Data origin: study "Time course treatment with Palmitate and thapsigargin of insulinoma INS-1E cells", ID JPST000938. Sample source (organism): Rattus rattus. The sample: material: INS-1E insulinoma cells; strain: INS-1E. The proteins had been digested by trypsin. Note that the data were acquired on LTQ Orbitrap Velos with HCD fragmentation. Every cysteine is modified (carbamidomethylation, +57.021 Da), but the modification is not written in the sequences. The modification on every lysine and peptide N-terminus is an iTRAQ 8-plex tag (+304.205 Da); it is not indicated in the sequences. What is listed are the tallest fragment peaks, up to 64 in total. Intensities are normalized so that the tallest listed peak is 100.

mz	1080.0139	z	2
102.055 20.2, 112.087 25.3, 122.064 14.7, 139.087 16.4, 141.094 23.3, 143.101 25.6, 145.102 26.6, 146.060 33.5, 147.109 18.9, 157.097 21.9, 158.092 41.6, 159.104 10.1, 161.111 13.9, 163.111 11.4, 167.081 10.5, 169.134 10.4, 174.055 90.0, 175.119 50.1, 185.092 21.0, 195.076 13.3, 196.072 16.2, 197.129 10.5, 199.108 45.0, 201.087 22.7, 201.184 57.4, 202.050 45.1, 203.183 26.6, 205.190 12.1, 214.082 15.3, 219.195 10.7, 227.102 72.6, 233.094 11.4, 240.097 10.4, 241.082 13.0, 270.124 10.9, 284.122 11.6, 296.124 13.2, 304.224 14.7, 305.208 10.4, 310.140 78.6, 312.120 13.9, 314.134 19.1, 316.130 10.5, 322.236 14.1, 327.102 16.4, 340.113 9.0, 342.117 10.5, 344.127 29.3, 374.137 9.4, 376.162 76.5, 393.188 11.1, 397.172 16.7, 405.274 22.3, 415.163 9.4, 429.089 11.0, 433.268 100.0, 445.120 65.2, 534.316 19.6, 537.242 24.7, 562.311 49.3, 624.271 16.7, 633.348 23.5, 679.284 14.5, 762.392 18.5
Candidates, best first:
1. QEAELSPEM[Oxidation]ISSGSW[Dioxidation]R [80%]
2. QEAELSP[Oxidation]EMISSGSW[Dioxidation]R [10%]
The site of the modification is ambiguous.
Neutral mass: 2158.013 Da
Explained peaks, taking the likeliest candidate: 102.055 = immonium E; 112.087 = immonium R-NH3; 158.092 = y1-NH3; 175.119 = y1; 296.124 = internal SPE-H2O; 305.208 = intact tag; 314.134 = internal SPE; 374.137 = internal PEM[Oxidation]; 376.162 = y2-NH3; 393.188 = y2; 405.274 = a1; 433.268 = b1; 534.316 = a2; 537.242 = y4; 562.311 = b2; 624.271 = y5; 633.348 = b3; 762.392 = b4